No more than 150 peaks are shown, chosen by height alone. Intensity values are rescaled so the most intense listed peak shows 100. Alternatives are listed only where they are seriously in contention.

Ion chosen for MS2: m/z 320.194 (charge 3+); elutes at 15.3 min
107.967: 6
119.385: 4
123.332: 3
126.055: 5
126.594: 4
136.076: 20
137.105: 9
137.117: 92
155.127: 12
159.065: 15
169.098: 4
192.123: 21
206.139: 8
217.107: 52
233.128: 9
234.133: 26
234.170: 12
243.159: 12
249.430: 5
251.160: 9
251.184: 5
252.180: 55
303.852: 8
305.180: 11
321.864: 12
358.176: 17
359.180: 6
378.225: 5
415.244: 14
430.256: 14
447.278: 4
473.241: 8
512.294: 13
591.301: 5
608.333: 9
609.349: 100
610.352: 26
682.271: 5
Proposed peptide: VNK[Label:13C(6)15N(2)]PPYPK[Label:13C(6)15N(2)] (confident)
Elemental formula: C33[13C]12H71N7[15N]4O11 | Calculated mass: 957.5619 Da | Matched intensity: 64% | Bond coverage: 6 of 7 | Neutral mass: 957.560 Da | Order not shown by the fragments: N2-K3
Ion assignments: y1 at 155.127, y2 at 252.180, y2^2+ at 126.594, y3 at 415.244, y4 at 512.294, y5 at 609.349, y5^2+ at 305.180, y7^2+ at 430.256, b4 at 447.278, y1-H2O at 137.117, y2-H2O at 234.170, internal-NK[Label:13C(6)15N(2)] at 251.160, internal-PPY at 358.176, Imm-Y at 136.076, internal-PPY isotope at 359.180, y5 isotope at 610.352

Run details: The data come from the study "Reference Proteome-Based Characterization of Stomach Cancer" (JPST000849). The biological source of the sample is Homo sapiens. Sample details: strain: MKN-45; material: cells; health: stomach cancer; fraction: fraction 7. enzyme=trypsin. For these measurements the instrument was Q Exactive and fragmentation was done by HCD.